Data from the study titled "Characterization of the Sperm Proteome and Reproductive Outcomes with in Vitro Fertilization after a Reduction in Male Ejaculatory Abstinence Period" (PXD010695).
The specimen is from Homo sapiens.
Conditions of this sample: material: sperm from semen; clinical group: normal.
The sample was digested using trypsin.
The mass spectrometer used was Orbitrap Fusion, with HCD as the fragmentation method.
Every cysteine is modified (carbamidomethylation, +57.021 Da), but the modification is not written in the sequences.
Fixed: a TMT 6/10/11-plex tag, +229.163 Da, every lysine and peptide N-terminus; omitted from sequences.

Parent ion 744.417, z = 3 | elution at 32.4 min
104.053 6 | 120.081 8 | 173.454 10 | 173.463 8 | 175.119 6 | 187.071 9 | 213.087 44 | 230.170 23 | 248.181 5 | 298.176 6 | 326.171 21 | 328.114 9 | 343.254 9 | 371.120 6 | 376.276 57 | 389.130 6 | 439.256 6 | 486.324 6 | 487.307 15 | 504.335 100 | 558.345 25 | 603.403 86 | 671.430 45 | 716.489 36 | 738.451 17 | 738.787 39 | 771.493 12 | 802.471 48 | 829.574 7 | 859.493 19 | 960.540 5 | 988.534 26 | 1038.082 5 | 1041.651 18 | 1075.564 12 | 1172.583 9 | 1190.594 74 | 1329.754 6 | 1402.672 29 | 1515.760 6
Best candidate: LSQLMGESDPDLLVQK - confident, 99%
Modifications: only the fixed ones; Calculated mass: 2230.2285 Da; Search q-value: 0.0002
Interpreted peaks: y2+ at 504.335, y3+ at 603.403, b9+ at 1190.594, y1+ at 376.276, b5+ at 802.471, b4+ at 671.430, int DP at 213.087, y4+ at 716.489, b11+ at 1402.672, b7+ at 988.534, b3+ at 558.345, whole tag at 230.170, int PDL at 326.171, b6+ at 859.493, y7+ at 1041.651, y2-NH3+ at 487.307, b8+ at 1075.564, int GE at 187.071, b1+ at 343.254, int DPD at 328.114, b9-H2O+ at 1172.583, y5+ at 829.574, imm M at 104.053, b12+ at 1515.760, int GESD at 389.130, int PDLL at 439.256, y2-H2O+ at 486.324, a7+ at 960.540